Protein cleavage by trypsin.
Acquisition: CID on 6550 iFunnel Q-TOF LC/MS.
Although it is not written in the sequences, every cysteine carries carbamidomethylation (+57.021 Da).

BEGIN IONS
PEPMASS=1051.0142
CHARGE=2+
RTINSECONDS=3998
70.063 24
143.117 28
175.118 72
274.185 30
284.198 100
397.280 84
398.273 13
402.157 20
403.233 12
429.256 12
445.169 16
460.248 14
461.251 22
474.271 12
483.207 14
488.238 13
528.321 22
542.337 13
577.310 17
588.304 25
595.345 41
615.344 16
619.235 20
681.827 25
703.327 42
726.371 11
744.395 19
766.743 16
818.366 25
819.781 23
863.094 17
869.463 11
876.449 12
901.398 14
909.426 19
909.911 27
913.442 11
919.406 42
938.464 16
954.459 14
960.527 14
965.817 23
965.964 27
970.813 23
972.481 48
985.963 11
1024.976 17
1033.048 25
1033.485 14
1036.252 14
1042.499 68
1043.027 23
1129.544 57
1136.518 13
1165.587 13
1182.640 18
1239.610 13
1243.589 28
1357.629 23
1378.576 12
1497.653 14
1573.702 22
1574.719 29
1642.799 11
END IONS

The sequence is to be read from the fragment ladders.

The precursor is at m/z 1051.0142, its charge is 2+, and its neutral mass is 2100.014 Da.

From a start of water plus a proton (19.018), the y ions read from the C-terminal end:
y1 175.118: +156.100 = R
y2 274.185: +99.067 = V
y3 403.233: +129.048 = E
y4 460.248: +57.015 = G
y5 588.304: +128.056 = Q
y6 703.327: +115.023 = D
y7 818.366: +115.039 = D
y8 919.406: +101.040 = T
y10 1129.544: +210.138 = a mass that would fit L/I + P
y11 1243.589: +114.045 = N
y12 1357.629: +114.040 = N
y14 1573.702: +216.073 = a mass that would fit D + T, or E + S
MH+ exceeds the last y ion by 527.32, corresponding to a stretch that the mass alone does not identify

b-ion series, N-terminus onward, starting at 1.007 (a proton):
b(n) 284.198: +283.191 = a stretch that the mass alone does not identify
b(n) 397.280: +113.082 = L/I
b(n) 528.321: +131.041 = M
b(n) 615.344: +87.023 = S
b(n) 744.395: +129.051 = E
b(n) 972.481: +228.086 = a mass that would fit M + P, or N + N

From these steps alone: <gap 283.191>LMSENN<gap 210.138>TDDQGEVR. L = Leu or Ile.

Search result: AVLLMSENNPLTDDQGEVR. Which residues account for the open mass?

AVL accounts for the 283.191 gap (calc. 283.190).
PL accounts for the 210.138 gap (calc. 210.137).
Peptide mass: 2100.016 Da (calculated).

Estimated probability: 0.99
Assigned peaks: 70.063 (imm. P) | 143.117 (a2) | 175.118 (y1) | 274.185 (y2) | 284.198 (b3) | 397.280 (b4) | 403.233 (y3) | 445.169 (internal SENN) | 460.248 (y4) | 528.321 (b5) | 588.304 (y5) | 615.344 (b6) | 703.327 (y6) | 744.395 (b7) | 818.366 (y7) | 901.398 (y8-H2O) | 909.426 (y16²⁺) | 919.406 (y8) | 954.459 (b9-H2O) | 965.964 (y17²⁺) | 972.481 (b9) | 1042.499 (precursor-NH3²⁺) | 1129.544 (y10) | 1165.587 (b11-NH3) | 1182.640 (b11) | 1243.589 (y11) | 1357.629 (y12) | 1573.702 (y14)